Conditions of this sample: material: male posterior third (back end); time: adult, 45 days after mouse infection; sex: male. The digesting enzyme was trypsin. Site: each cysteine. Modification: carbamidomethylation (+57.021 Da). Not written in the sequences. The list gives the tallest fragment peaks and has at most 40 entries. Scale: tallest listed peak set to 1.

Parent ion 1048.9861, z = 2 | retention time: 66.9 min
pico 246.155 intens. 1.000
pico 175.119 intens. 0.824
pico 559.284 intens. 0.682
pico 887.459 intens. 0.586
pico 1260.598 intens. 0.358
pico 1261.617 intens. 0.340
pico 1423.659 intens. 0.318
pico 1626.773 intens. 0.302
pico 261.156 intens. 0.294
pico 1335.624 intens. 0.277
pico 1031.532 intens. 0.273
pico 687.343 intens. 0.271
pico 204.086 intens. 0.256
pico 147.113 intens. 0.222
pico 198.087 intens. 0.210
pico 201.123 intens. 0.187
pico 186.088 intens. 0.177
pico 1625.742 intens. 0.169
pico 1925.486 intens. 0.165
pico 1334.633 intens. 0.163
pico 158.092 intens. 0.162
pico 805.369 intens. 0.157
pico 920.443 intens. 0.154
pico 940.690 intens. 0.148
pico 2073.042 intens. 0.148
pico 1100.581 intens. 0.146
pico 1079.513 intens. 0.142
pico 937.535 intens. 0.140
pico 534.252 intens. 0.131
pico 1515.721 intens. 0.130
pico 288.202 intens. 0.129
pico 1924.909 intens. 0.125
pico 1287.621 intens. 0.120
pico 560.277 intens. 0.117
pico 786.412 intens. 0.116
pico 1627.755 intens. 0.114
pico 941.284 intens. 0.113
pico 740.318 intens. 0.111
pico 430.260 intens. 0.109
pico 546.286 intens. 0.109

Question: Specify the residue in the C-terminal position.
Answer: Arginine, R.

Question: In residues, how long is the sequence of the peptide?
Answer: 20 residues long.

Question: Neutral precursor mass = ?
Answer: Mass (neutral) 2095.958 Da, computed as (m/z − 1.00728) × 2.

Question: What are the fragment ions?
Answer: a2 158.092; y1 175.119; b2 186.088; VT internal 201.123; y2 246.155; y5 559.284; y6 687.343; y7 786.412; y8 887.459; y10 1100.581; y11 1260.598; y12 1423.659; y14 1625.742

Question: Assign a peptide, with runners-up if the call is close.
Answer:
1) NAAGSATTYCNVTVQPTDAR	confident

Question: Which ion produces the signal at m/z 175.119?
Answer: m/z 175.119 represents y1, namely the last residue (R), charge 1+.